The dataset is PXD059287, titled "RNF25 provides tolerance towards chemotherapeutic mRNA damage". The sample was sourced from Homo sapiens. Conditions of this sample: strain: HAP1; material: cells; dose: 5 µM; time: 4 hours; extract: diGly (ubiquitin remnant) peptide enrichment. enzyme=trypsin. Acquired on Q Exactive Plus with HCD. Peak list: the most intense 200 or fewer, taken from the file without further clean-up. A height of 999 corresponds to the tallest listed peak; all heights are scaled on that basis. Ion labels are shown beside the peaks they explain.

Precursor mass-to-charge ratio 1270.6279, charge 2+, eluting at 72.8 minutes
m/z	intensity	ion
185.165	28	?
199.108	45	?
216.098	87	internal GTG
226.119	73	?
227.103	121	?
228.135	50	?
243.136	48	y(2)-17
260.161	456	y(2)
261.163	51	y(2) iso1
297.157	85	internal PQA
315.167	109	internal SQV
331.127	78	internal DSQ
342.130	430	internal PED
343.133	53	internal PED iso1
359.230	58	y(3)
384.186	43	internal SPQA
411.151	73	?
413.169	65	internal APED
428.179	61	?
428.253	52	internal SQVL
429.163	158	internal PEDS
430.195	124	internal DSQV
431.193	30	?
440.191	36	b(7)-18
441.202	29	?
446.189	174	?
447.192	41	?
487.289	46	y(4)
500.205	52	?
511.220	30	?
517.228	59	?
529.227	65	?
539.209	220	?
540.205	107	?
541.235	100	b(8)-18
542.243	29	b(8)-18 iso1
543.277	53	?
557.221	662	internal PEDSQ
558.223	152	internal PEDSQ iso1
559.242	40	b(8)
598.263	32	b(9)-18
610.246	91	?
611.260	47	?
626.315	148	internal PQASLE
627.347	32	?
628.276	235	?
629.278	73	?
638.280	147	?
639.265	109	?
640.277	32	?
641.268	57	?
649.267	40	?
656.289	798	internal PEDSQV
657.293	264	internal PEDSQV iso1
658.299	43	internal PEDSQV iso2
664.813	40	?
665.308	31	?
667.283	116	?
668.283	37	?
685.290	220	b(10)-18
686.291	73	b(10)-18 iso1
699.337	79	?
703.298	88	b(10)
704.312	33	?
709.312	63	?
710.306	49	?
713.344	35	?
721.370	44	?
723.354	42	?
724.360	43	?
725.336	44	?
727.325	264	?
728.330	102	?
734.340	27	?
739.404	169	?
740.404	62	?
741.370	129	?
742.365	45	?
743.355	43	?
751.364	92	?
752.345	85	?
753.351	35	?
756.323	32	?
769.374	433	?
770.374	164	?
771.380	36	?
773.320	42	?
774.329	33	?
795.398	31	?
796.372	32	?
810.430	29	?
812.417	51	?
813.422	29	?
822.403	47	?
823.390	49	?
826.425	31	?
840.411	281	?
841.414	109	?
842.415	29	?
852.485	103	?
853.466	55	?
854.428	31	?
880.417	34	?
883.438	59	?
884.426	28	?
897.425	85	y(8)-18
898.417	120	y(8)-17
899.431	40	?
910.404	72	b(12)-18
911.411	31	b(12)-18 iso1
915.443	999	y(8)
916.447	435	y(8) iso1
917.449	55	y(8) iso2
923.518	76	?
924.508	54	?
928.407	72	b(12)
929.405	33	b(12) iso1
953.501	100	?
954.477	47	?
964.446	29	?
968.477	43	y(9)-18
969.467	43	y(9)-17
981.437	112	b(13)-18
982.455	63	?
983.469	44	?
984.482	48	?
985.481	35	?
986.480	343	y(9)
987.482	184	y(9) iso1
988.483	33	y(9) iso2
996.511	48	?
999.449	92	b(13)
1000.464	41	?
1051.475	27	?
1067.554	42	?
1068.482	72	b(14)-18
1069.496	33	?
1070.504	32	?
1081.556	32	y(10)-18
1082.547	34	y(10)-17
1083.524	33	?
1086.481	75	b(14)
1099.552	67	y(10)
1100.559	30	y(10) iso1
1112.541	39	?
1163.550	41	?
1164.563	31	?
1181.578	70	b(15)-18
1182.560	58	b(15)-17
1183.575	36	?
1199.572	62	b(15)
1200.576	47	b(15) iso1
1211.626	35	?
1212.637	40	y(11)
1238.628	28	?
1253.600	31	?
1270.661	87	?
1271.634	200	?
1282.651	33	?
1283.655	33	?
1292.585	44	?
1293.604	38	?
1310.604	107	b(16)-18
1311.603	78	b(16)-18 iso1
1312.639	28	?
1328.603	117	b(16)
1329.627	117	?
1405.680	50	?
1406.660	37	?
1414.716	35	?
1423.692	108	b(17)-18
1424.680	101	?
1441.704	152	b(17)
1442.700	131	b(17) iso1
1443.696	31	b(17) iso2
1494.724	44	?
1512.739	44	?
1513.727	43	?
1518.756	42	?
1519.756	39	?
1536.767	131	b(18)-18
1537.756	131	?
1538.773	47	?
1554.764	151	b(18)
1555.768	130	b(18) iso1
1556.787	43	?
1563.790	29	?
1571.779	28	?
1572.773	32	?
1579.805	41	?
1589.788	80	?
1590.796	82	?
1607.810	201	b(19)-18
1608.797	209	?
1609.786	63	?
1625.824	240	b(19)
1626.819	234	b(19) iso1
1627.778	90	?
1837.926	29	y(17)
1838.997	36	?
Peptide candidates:
1) GGAGTGGTGSPQASLEILAPEDSQVLQ 0.90
Explained intensity: 53% | Bond coverage: 13 of 26 | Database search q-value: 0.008 | Protein match: Angiomotin-like protein 2 (AMOTL2, Q9Y2J4) | Organism: Homo sapiens | Residues whose order the peaks leave open: G1-T8, G9-S10, P11-Q12, P20-S23, L26-Q27